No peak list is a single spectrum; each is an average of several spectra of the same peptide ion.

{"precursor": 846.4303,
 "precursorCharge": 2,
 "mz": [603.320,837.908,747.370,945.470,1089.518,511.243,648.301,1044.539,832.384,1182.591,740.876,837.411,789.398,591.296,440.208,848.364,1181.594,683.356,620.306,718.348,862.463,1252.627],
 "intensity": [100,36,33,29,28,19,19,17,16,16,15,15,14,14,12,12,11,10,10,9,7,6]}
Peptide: NPDLAHVLNDPSIMR
Estimated confidence: 99%
Elemental formula: C72H118N22O23S
Monoisotopic mass: 1690.8461 Da
Bond coverage: 10 of 14
What each peak is:
603.320: y5
718.348: y6
832.384: y7
945.470: y8
1044.539: y9
1181.594: y10
591.296: y10^2+
1252.627: y11
683.356: y12^2+
740.876: y13^2+
789.398: y14^2+
440.208: b4
511.243: b5
648.301: b6
747.370: b7
1089.518: b10
620.306: a6
837.411: p-H2O^2+
837.908: p-NH3^2+

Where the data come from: Taxon: Zea mays. Fragmentation type: CID.